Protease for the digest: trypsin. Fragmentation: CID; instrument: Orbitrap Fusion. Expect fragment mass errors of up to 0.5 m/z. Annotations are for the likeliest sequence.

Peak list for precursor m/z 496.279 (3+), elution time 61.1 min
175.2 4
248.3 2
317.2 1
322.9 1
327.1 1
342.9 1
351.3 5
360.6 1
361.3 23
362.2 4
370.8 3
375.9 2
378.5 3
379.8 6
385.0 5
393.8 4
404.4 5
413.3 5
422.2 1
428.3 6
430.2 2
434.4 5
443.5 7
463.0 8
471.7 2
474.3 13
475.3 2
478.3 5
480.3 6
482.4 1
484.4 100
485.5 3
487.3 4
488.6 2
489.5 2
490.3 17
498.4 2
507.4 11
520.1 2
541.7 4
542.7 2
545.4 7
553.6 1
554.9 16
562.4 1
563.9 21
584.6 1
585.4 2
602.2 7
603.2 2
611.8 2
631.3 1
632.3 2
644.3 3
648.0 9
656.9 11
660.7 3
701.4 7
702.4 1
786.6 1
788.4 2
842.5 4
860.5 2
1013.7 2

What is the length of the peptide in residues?
Residue count: 11.

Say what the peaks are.
- 175.2: y1
- 351.3: y5++
- 361.3: y2
- 362.2: y2 13C
- 393.8: b6++
- 430.2: b2
- 443.5: y7++
- 471.7: y8++
- 474.3: y3
- 475.3: y3 13C
- 490.3: parent-H2O+++
- 507.4: b8++
- 545.4: b3
- 554.9: b9-H2O++
- 563.9: b9++
- 602.2: b4
- 603.2: b4 13C
- 644.3: y4
- 648.0: b10-H2O++
- 656.9: b10++
- 701.4: y5
- 702.4: y5 13C
- 788.4: y6

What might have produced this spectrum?
[+229.1629]-TVDGPSGK[+42.0106]LWR (99%)